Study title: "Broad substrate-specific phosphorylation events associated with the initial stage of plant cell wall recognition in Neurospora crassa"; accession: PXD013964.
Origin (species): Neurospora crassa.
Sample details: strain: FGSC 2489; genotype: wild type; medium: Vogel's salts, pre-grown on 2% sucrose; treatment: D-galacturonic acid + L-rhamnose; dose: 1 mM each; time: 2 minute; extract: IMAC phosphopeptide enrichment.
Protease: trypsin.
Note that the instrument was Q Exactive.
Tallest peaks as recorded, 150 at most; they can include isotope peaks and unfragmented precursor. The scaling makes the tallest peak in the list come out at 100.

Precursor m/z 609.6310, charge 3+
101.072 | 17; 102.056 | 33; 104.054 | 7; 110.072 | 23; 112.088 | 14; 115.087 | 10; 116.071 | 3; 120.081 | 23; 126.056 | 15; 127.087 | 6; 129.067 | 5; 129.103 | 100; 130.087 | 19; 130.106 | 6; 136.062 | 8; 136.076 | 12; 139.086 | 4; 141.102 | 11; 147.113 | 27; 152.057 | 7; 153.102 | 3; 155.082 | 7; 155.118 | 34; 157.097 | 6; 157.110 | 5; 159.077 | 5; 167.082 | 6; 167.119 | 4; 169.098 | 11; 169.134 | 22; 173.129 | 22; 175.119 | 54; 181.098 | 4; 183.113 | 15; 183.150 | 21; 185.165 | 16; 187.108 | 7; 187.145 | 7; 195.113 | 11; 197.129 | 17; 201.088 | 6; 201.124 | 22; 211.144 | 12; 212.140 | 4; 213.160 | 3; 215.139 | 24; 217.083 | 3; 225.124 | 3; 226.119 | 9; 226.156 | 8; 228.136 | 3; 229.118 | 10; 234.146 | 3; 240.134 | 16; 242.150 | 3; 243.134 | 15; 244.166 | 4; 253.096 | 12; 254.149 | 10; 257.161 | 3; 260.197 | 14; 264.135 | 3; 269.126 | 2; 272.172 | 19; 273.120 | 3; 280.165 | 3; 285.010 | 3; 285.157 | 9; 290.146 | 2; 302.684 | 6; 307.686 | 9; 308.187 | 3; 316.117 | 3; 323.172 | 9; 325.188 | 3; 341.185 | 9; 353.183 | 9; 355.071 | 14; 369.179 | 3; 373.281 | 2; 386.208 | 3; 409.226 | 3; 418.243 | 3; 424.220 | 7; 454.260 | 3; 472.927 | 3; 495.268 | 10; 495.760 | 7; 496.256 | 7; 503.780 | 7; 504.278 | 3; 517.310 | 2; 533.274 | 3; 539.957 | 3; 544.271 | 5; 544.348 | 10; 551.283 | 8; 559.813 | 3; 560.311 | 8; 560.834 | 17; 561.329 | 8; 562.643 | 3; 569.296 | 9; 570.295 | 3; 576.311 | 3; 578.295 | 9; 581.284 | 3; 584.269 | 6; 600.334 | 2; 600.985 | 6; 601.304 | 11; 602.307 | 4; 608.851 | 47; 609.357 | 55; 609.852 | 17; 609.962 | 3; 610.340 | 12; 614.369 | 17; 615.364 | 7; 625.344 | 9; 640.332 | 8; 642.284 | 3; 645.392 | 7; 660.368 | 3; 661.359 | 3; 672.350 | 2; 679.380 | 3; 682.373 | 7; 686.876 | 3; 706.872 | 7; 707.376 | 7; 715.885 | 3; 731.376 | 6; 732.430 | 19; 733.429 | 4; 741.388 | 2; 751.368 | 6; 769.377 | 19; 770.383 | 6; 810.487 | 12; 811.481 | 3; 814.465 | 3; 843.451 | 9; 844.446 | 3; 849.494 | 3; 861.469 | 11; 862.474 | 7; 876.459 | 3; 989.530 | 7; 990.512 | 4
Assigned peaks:
147.113,y1 +K
260.197,y2 +L
373.281,y3 +I
187.145,y3^2
244.166,y4^2 +N
544.348,y5 +G
645.392,y6 +T
732.430,y7 +S
861.469,y8 +E
129.103,y1-H2O
130.087,y1-NH3
843.451,y8-H2O
183.113,b2-H3PO4
240.134,b3-H3PO4
341.185,b4-H3PO4
454.260,b5-H3PO4
569.296,b6-H3PO4
640.332,b7-H3PO4
769.377,b8-H3PO4
253.096,a2
102.056,Imm-E
130.106,y1-H2O+i
570.295,b6-H3PO4+i
733.429,y7+i
770.383,b8-H3PO4+i
862.474,y8+i
Match: S(+79.97)IGTIDAEVESTGNILK
Posterior probability: 65%
Alternative assignments: SIGT(+79.97)IDAEVESTGNILK - 30%
Localization is not certain.
Protein match: C2H2-type domain-containing protein (NCU09252, Q7SF58) | Location: 432-448 | Taxon: Neurospora crassa